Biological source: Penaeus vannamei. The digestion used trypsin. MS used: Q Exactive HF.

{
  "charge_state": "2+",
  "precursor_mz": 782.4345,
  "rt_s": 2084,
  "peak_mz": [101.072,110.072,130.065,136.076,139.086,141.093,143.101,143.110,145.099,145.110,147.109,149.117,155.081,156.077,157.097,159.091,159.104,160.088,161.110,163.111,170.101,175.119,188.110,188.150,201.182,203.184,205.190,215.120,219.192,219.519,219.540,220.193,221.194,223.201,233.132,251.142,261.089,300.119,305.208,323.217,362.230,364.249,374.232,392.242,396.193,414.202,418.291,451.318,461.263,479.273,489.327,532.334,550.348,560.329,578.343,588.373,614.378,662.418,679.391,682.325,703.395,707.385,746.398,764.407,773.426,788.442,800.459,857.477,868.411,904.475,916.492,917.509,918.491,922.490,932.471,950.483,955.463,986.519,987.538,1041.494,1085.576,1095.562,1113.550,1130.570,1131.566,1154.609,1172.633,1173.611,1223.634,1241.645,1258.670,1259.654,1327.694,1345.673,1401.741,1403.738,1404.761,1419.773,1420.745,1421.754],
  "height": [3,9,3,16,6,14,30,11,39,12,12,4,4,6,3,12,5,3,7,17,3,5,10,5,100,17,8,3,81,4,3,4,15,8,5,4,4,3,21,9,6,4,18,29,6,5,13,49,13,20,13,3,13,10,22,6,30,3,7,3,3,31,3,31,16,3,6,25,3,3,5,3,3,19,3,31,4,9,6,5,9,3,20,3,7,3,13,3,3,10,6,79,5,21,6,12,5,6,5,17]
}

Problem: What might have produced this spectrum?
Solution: [+304.2054]-SSVEGWYK[+304.2054]
Estimated probability: 0.99
Lower-ranked matches: -

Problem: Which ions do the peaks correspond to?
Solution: immonium Y 136.076; immonium W 159.091; a(1)+ 364.249; b(1)+ 392.242; y(1)+ 451.318; b(2)-H2O+ 461.263; b(2)+ 479.273; a(3)+ 550.348; b(3)-H2O+ 560.329; b(3)+ 578.343; y(2)+ 614.378; a(4)+ 679.391; b(4)+ 707.385; b(5)-H2O+ 746.398; b(5)+ 764.407; prec-H2O++ 773.426; y(3)+ 800.459; y(4)+ 857.477; a(6)+ 922.490; b(6)-H2O+ 932.471; b(6)+ 950.483; y(5)+ 986.519; y(6)+ 1085.576; b(7)+ 1113.550; y(7)-H2O+ 1154.609; y(7)+ 1172.633